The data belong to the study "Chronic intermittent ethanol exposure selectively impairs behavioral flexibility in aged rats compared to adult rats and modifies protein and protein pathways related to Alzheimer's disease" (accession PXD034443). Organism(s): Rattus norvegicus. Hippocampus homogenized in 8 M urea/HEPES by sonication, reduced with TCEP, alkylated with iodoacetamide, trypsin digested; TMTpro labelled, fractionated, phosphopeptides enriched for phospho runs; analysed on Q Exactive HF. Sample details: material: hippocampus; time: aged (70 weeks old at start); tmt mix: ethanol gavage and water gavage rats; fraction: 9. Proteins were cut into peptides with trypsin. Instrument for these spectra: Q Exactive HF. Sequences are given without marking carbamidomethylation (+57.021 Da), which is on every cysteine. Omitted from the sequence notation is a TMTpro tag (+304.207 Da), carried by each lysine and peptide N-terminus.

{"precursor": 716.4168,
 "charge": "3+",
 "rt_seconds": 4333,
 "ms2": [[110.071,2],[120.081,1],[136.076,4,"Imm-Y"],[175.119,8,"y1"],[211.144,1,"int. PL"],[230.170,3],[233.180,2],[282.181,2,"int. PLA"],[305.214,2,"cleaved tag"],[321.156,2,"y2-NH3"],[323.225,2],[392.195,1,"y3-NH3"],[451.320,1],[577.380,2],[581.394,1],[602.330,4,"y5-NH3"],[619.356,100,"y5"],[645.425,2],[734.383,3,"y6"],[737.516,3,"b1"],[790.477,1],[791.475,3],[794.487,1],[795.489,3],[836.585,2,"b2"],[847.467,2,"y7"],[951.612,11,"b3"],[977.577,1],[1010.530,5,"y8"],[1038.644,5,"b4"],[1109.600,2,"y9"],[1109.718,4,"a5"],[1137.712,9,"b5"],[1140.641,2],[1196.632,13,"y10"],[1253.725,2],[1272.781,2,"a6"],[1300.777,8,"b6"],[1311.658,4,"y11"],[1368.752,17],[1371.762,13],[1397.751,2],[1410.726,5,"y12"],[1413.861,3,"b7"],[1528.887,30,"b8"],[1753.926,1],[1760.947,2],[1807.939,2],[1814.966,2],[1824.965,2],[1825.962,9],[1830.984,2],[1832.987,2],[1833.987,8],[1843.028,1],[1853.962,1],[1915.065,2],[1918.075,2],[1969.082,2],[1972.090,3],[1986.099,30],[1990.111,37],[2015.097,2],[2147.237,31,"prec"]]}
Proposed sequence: KVDSVYLDPLAYR
Estimated probability: 99%
Could also be: n/a
Molecular formula: C87[13C]14H161N19[15N]4O27
Precursor error: +0.1 ppm
Cleavages seen: 9 of 12
Precursor neutral mass: 2146.229 Da
Order not fixed by the main ion series: P9-Y12